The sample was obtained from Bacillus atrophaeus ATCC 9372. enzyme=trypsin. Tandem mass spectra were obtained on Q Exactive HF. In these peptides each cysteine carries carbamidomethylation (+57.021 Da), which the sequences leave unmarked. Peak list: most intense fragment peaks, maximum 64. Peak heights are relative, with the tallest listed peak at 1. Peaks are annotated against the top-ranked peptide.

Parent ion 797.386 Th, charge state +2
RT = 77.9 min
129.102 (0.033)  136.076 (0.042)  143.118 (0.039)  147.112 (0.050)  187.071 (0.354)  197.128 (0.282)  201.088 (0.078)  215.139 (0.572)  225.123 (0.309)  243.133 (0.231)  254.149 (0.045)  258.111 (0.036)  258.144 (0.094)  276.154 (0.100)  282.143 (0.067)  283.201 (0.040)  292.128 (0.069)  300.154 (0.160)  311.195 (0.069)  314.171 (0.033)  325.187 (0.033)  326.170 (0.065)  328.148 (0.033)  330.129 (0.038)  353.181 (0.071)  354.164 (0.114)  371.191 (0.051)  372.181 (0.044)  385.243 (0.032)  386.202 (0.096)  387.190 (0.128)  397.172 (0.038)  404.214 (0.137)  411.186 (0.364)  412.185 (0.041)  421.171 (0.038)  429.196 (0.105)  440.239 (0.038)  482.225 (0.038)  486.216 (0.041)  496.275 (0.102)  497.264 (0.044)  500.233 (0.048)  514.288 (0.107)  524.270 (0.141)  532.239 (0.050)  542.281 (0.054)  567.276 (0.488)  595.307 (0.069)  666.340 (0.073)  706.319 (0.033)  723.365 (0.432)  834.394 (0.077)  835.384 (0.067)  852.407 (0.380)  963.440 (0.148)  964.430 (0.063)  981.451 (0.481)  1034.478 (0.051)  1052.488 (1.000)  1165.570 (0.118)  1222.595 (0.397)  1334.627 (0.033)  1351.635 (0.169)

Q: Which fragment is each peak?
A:
y1: 147.112
y2: 276.154
y3: 404.214
y4: 567.276
y5: 666.340
y6: 723.365
y7: 852.407
y8: 981.451
y9: 1052.488
y10: 1165.570
y11: 1222.595
y12: 1351.635
b2: 243.133
b4: 429.196
b5: 542.281
y1-18: 129.102
y2-18: 258.144
y3-18: 386.202
y3-17: 387.190
y7-18: 834.394
y7-17: 835.384
y8-18: 963.440
y8-17: 964.430
y8-18^2: 482.225
y9-18: 1034.478
b2-18: 225.123
b3-18: 354.164
b4-18: 411.186
b5-18: 524.270
b6-18: 595.307
a2: 215.139
a5: 514.288
internal EG: 187.071
internal AE: 201.088
internal LEG-18: 282.143
internal YQ: 292.128
internal LEG: 300.154
internal LAE: 314.171
internal AEE: 330.129
internal EGLA: 371.191
internal YQE: 421.171
immonium Y: 136.076

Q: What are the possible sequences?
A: ELEGLAEEGVYQEK (99%)